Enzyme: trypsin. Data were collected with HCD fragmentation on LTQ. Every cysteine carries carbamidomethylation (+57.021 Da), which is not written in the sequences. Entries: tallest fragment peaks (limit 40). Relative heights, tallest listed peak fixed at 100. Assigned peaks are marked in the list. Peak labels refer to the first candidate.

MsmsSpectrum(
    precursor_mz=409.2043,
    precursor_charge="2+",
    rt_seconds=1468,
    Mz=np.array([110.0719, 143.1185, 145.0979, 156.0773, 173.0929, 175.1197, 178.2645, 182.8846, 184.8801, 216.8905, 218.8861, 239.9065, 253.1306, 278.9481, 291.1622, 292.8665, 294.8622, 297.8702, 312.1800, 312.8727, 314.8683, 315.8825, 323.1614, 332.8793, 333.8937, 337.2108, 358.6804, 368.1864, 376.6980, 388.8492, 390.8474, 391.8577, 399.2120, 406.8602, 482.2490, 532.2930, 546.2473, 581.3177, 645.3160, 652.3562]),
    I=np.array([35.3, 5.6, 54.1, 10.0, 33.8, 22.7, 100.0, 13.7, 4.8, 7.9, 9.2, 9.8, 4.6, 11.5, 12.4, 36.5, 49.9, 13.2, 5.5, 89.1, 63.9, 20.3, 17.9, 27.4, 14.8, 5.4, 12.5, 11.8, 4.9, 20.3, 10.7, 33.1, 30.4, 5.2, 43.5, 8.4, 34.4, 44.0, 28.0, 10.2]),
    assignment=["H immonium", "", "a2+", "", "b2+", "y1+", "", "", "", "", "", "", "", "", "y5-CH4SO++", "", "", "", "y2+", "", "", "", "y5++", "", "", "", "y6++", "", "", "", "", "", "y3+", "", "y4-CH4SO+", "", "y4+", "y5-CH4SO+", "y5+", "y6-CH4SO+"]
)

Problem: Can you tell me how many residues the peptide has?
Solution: 7 residues long.

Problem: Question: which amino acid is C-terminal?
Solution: R, arginine.

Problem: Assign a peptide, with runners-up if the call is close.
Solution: TAVM(ox)SHR
Probability correct: 99%

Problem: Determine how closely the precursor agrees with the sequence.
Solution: Calculated m/z 409.2029 implies an error of +3.5 ppm.

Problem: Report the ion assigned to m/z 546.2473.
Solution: m/z: 546.2473 | Ion: y4+ | Description: the last 4 residues (MSHR), charge 1+

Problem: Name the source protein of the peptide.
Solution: Enolase (eno, Q2K8W9), residues 359 to 365.

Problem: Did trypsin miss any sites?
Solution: Missed sites: 0.